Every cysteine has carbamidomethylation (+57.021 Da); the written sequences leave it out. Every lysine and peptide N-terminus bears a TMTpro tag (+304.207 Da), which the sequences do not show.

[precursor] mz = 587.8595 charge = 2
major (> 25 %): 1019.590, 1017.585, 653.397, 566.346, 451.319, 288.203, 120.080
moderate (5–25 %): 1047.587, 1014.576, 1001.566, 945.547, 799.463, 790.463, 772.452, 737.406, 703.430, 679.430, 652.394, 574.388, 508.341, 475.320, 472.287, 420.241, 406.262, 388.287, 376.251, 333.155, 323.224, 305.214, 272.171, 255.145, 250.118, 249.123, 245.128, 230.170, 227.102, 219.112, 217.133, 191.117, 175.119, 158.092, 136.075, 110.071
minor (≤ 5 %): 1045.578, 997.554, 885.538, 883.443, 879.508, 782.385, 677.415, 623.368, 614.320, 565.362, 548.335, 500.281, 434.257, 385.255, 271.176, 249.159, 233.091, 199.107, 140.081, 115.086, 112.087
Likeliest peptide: AVVESLPR (99%)
Elemental formula: C46[13C]7H92N12[15N]2O15; Error: +0.2 ppm; Taxon: Mus musculus
Assigned peaks:
mz,ion
175.12,y1
272.17,y2
385.26,y3
472.29,y4
799.46,y7
376.25,b1
475.32,b2
574.39,b3
703.43,b4
790.46,b5
158.09,y1-NH3
255.15,y2-NH3
772.45,b5-H2O
885.54,b6-H2O
112.09,imm. R-NH3
305.21,tag ion

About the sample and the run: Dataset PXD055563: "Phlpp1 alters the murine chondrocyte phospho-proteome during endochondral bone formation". Organism of origin: Mus musculus. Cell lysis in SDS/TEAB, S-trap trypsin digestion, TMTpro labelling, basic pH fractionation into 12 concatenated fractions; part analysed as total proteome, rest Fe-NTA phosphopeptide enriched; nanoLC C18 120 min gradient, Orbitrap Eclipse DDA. Sample conditions: material: chondrocytes; extract: total protein (unenriched); fraction: 02. The sample was digested using trypsin.